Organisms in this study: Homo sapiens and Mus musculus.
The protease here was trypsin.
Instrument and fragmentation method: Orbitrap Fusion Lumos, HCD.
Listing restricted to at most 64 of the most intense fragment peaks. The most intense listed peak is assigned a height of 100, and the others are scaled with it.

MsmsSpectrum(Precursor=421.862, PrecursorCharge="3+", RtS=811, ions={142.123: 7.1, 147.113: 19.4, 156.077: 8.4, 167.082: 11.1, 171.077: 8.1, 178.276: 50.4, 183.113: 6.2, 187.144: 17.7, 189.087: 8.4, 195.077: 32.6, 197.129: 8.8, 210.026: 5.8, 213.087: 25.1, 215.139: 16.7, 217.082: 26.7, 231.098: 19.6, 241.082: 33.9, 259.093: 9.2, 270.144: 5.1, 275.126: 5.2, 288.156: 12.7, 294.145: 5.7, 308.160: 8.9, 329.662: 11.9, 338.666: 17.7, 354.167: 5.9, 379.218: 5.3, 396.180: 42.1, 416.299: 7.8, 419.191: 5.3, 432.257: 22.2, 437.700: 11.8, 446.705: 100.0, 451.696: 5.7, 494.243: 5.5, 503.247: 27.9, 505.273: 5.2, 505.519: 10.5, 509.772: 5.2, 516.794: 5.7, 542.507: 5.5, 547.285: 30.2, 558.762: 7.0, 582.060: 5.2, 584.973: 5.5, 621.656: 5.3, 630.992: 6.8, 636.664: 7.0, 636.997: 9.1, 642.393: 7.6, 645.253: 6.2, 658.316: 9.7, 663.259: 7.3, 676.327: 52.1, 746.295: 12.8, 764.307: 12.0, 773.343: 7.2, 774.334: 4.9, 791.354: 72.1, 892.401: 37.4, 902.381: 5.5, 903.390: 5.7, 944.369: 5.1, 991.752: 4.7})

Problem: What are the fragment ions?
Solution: y1+ +K at 147.113 | y3+ +RE at 432.257 | y4+ +D at 547.285 | y5+ +E at 676.327 | y5++ at 338.666 | y6+ +D at 791.354 | y6++ at 396.180 | y7+ +T at 892.401 | y7++ at 446.705 | y8++ +L at 503.247 | b2+ +EE at 259.093 | y5-H2O+ at 658.316 | y5-H2O++ at 329.662 | y6-H2O+ at 773.343 | y6-NH3+ at 774.334 | y7-H2O++ at 437.700 | y8-H2O++ at 494.243 | y9-H2O++ at 558.762 | b2-H2O+ at 241.082 | b3-H2O+ at 354.167 | a2+ at 231.098 | int. LT-CO at 187.144 | int. TD-CO at 189.087 | int. LT-H2O at 197.129 | int. LT at 215.139 | int. TD at 217.082

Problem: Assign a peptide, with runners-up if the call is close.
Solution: EELTDEDREK 0.99

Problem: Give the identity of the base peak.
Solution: Peak at m/z 446.705, assigned y7++: the last 7 residues (TDEDREK), charge 2+.

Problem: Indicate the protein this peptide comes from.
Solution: Centrosomal protein kizuna (KIZ, Q2M2Z5, Homo sapiens), residues 126 to 135.

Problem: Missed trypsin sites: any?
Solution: It contains 1, located after R8.

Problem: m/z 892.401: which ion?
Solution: The peak at m/z 892.401 is the ion y7+, which here means the last 7 residues (TDEDREK), charge 1+.